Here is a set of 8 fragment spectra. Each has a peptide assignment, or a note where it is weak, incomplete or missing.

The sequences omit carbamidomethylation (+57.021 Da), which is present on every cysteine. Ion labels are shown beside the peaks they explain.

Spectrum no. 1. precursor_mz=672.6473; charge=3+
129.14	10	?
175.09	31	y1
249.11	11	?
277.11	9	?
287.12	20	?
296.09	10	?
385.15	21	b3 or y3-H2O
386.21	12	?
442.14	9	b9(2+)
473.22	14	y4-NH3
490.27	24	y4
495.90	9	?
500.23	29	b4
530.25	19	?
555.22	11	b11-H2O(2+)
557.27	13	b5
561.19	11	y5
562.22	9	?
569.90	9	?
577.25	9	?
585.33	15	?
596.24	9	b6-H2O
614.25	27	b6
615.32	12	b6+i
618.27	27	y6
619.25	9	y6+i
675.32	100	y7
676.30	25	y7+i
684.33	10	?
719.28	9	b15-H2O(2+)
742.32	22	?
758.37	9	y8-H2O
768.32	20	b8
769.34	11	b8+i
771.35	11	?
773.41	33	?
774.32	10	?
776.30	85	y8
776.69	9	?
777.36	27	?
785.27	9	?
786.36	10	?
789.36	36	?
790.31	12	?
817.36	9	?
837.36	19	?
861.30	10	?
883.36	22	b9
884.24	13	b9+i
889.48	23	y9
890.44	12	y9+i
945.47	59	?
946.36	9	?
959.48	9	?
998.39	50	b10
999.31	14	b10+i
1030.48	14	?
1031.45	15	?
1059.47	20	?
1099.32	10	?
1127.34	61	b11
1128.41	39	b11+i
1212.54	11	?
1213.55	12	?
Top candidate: DRLN(deam)GGPGDDELTGGASIDR
Conf.: 95%
Close rivals: none found
Mods: deamidation on N4 | Elemental formula: C80H130N26O35 | Theoretical neutral mass: 2014.9192 Da | Order not shown by the fragments: D1-N4, P7-G8, S17-D19

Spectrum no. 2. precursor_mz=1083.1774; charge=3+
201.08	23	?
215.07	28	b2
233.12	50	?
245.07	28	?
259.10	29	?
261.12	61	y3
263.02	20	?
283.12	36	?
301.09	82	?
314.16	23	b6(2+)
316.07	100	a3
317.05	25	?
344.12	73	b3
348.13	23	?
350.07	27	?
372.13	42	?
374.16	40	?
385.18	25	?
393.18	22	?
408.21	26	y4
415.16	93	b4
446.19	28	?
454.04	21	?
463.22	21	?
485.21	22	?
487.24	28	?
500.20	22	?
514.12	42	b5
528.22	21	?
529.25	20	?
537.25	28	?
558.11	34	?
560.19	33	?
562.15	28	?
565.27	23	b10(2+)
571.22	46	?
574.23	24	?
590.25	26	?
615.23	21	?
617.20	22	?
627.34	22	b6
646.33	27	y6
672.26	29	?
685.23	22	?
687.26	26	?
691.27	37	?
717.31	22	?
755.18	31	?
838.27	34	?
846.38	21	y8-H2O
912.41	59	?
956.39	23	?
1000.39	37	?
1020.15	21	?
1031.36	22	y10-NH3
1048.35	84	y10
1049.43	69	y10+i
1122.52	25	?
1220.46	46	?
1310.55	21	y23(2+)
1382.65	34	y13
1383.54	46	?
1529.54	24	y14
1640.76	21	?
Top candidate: VDEAVLEEMLPYLSQFYGNPSSMHTFGGK isolated at M+1
Conf.: 90%
Close rivals: none found
Mods: none | Elemental formula: C146H216N34O46S2 | Theoretical neutral mass: 3245.5049 Da | Order not shown by the fragments: V1-D2, E7-L10, P11-Q15, Y17-N19, P20-M23, H24-T25, G27-K29

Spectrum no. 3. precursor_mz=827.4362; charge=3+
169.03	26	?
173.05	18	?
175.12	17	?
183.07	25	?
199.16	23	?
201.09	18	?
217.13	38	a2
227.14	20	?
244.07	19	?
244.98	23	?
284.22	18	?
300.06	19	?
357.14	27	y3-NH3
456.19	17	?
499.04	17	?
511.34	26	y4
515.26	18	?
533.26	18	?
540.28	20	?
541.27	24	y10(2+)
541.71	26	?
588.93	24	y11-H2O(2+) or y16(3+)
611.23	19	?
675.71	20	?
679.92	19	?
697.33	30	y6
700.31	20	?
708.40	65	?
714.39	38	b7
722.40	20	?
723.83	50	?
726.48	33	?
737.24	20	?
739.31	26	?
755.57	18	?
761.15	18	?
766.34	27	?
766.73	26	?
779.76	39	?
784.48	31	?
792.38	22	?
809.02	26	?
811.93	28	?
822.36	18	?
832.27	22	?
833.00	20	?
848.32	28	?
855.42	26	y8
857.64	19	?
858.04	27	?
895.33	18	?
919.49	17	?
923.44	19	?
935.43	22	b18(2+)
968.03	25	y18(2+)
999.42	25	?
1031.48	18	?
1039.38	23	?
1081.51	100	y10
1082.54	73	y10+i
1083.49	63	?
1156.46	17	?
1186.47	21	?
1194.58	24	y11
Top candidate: LMADLGIEVNEVIPESASVHNLK isolated at M+2
Conf.: 90%
Close rivals: none found
Mods: none | Elemental formula: C108H180N28O36S | Theoretical neutral mass: 2477.2836 Da | Order not shown by the fragments: L1-L5, G6-I7, E8-V12, P14-E15, S16-A17, H20-K23

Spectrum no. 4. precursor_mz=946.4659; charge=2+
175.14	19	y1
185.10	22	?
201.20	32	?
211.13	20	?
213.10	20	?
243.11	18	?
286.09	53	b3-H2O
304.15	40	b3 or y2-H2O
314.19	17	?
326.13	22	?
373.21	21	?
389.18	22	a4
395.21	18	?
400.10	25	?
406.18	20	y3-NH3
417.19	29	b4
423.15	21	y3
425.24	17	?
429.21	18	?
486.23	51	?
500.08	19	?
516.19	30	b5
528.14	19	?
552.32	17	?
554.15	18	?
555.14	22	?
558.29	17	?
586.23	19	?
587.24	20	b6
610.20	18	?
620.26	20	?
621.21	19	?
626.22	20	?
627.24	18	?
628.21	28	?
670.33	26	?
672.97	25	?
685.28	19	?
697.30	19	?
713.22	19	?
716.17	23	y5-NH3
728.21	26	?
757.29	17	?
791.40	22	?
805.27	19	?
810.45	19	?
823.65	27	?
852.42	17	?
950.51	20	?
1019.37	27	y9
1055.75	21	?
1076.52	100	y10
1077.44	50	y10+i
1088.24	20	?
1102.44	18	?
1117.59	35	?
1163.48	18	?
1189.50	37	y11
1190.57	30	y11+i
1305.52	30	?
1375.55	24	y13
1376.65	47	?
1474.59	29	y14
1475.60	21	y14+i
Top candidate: STDIVADIGAGTGYFTFR isolated at M+1
Conf.: 95%
Close rivals: none found
Mods: none | Elemental formula: C85H127N21O28 | Theoretical neutral mass: 1889.9159 Da | Order not shown by the fragments: S1-I4, A10-F15, T16-F17

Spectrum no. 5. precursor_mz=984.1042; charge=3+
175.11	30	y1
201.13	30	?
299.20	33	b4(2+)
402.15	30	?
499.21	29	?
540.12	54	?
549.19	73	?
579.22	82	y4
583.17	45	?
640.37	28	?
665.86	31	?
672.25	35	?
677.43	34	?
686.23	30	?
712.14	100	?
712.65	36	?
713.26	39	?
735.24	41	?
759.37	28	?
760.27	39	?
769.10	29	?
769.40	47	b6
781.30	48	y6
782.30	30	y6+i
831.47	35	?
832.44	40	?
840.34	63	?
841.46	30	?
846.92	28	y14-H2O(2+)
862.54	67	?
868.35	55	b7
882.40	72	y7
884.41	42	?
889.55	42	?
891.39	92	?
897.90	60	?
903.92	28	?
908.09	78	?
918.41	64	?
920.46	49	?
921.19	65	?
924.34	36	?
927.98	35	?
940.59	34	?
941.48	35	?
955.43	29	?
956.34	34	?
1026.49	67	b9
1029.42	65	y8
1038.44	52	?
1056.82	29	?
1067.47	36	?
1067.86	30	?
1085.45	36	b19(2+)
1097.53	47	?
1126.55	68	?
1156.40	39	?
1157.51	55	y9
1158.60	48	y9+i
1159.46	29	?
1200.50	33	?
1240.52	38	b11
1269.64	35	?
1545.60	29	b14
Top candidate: RNYYN(deam)GVTGVDTFGTM(ox)QFTSDFQER
Conf.: 90%
Close rivals: RN(deam)YYNGVTGVDTFGTM(ox)QFTSDFQER (prob. 5%)
Too few site-determining ions to place the modification firmly.
Mods: deamidation on N5 and oxidation on M16 | Elemental formula: C128H184N34O45S | Theoretical neutral mass: 2949.2876 Da | Order not shown by the fragments: R1-Y4, N5-G6, T8-G9, V10-D11, T12-G14, T15-M16, S20-D21, F22-E24

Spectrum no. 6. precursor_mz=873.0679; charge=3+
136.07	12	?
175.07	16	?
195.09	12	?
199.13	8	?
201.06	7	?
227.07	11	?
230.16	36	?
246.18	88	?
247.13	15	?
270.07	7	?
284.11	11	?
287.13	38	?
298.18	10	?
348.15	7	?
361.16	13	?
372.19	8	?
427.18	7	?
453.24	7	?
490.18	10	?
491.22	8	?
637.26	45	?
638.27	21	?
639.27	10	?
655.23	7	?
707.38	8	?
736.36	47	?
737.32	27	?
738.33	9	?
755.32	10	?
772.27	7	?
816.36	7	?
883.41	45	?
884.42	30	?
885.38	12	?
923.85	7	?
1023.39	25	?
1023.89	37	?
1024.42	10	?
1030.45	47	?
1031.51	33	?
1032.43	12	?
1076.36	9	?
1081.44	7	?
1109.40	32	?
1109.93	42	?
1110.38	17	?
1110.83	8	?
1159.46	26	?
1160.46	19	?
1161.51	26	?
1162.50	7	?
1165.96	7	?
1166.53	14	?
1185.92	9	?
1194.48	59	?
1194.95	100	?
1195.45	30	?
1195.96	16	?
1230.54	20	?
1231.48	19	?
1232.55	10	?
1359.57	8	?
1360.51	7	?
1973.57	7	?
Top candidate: no confident match

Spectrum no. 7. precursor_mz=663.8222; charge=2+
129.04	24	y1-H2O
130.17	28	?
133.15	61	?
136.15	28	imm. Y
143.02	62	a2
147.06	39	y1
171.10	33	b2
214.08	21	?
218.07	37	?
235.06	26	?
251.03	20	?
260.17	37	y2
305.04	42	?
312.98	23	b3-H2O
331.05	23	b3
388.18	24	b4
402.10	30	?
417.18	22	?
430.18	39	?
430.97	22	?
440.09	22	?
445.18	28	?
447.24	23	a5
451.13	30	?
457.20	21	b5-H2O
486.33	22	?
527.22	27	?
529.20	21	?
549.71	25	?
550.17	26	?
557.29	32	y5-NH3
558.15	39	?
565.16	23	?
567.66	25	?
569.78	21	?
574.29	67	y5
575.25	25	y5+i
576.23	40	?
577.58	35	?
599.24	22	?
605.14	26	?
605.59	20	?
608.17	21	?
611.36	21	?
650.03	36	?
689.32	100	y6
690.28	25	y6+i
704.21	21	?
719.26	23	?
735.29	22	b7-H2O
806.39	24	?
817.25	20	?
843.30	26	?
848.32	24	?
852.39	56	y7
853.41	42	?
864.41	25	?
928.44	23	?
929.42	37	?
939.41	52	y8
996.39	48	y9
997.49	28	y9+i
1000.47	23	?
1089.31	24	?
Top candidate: GLCGSYN(deam)TNVIK
Conf.: 85%
Close rivals: GLCGSYNTN(deam)VIK (prob. 10%)
Too few site-determining ions to place the modification firmly.
Mods: deamidation on N7 | Elemental formula: C56H91N15O20S | Theoretical neutral mass: 1325.6286 Da | Order not shown by the fragments: G1-L2, T8-V10

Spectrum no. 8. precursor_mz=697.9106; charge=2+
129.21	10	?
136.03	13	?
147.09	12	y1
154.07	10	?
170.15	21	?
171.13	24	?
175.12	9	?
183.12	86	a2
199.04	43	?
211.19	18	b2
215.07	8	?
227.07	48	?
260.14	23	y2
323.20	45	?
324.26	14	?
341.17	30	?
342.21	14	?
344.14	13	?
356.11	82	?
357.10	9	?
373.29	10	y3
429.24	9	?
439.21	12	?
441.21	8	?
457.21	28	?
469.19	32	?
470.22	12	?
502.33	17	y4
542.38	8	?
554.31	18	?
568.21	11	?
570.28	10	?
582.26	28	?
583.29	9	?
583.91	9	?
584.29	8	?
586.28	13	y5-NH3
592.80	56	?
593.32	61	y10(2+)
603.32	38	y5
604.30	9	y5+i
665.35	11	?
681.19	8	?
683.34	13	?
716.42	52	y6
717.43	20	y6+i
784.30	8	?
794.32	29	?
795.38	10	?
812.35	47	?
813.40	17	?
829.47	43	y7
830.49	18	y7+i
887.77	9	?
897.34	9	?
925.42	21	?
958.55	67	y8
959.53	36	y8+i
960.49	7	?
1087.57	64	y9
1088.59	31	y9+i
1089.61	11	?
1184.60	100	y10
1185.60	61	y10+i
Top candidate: PLPEEILTEILK
Conf.: 99%
Close rivals: none found
Mods: none | Elemental formula: C65H111N13O20 | Theoretical neutral mass: 1393.8068 Da | Peptide ends: one end was not made by the enzyme | Order not shown by the fragments: P1-L2

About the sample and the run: The sample derives from Trichodesmium erythraeum IMS101. Sample conditions: strain: IMS101. Protease used: trypsin. Tandem mass spectra were obtained on Orbitrap Fusion. Fragment m/z values are accurate only to about 0.5.